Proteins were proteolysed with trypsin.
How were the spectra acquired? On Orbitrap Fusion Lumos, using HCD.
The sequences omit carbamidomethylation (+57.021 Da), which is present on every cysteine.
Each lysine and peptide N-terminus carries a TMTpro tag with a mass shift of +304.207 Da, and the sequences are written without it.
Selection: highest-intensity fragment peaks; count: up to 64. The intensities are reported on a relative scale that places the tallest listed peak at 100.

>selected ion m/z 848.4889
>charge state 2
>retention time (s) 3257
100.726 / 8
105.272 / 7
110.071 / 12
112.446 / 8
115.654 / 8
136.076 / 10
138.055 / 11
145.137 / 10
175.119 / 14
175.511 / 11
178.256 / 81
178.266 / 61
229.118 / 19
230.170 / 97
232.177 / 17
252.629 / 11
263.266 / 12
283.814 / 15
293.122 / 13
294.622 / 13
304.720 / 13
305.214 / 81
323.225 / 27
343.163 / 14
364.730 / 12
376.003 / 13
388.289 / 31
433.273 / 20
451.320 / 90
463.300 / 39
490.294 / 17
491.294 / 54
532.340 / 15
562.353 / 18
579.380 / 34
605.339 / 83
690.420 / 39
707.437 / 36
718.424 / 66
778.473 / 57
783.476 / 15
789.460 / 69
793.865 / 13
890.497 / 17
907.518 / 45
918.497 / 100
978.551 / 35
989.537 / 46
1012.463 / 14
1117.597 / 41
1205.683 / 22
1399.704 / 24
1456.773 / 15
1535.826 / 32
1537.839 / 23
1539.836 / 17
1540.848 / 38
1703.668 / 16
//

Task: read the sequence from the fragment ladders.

The neutral mass calculated from the precursor m/z 848.4889 and charge 2+ is 1694.963 Da.

For the y series, read from the C-terminus and start from water plus a proton (19.018):
y1 451.320: +432.302 = K(+304.21)
y2 579.380: +128.060 = Q
y3 707.437: +128.057 = Q
y4 778.473: +71.036 = A
y5 907.518: +129.045 = E
y6 978.551: +71.033 = A
y8 1205.683: +227.132 = possibly A + R, or L/I + N, or Q + V
End of the y ladder to MH+: 490.29 = W with the terminal +304.21

The b ions, taken from the N-terminus, build up from a proton (1.007):
b1 491.294: +490.287 = W with the terminal +304.21
b2 605.339: +114.045 = N
b3 718.424: +113.085 = L/I
b4 789.460: +71.036 = A
b5 918.497: +129.037 = E
b6 989.537: +71.040 = A
b7 1117.597: +128.060 = Q
Mass difference, last b ion to MH+ minus H2O: 560.36 = possibly K(+304.21) + Q

The peptide comes out as WNLAEAQQK, calculated mass 1694.960 Da. These steps cannot tell L from I.

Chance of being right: 99%
Assignments: cleaved tag (305.214), y1 (451.320), a1 (463.300), b1 (491.294), y2-NH3 (562.353), y2 (579.380), b2 (605.339), a3 (690.420), y3 (707.437), b3 (718.424), y4 (778.473), b4 (789.460), y5-NH3 (890.497), y5 (907.518), b5 (918.497), y6 (978.551), b6 (989.537), b7 (1117.597), y8 (1205.683)